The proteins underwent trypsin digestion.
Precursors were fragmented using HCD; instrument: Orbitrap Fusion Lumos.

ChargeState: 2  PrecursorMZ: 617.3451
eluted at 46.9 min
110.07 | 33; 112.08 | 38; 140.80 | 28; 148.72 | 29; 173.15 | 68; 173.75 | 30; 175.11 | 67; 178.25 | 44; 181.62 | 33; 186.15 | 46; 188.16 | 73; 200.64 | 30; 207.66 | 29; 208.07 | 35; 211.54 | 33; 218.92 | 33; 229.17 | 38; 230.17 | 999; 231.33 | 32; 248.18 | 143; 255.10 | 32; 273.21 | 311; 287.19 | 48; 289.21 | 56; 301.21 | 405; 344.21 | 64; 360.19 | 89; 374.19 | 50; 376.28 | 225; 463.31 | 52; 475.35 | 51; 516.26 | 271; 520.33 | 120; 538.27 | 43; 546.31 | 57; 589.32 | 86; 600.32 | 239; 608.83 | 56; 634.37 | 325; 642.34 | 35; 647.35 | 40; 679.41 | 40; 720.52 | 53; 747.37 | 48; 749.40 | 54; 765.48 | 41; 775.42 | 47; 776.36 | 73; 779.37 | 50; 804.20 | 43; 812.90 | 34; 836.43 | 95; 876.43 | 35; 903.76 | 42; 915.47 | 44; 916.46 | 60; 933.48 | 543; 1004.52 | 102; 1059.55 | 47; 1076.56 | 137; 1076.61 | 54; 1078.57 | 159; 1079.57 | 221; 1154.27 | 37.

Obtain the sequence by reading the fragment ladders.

Converting the precursor at m/z 617.3451 (2+) to neutral mass gives 1232.676 Da.

y ladder as read from the C-terminus, with water plus a proton (19.018) as the base:
y1 376.28: +357.26 = K(+229.16)
y2 463.31: +87.03 = S
y3 520.33: +57.02 = G
y4 634.37: +114.04 = N
y5 749.40: +115.03 = D
y6 836.43: +87.03 = S
y7 933.48: +97.05 = P
Beyond the last y ion, up to the whole peptide (MH+): 300.20 = A with the terminal +229.16

Here is the b series, read from the N-terminus and starting from a proton (1.007):
b1 301.21: +300.20 = A with the terminal +229.16
b 600.32: +299.11 = a stretch that the mass alone does not identify

The peptide that matches is (tmt)-APSDNGSK(tmt), with a calculated mass of 1232.677 Da.

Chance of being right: 99%
Annotation:
| m/z | ion |
|---|---|
| 230.17 | intact tag |
| 273.21 | a1 |
| 301.21 | b1 |
| 376.28 | y1 |
| 463.31 | y2 |
| 520.33 | y3 |
| 600.32 | b4 |
| 608.83 | parent-NH3++ |
| 634.37 | y4 |
| 749.40 | y5 |
| 836.43 | y6 |
| 915.47 | y7-H2O |
| 916.46 | y7-NH3 |
| 933.48 | y7 |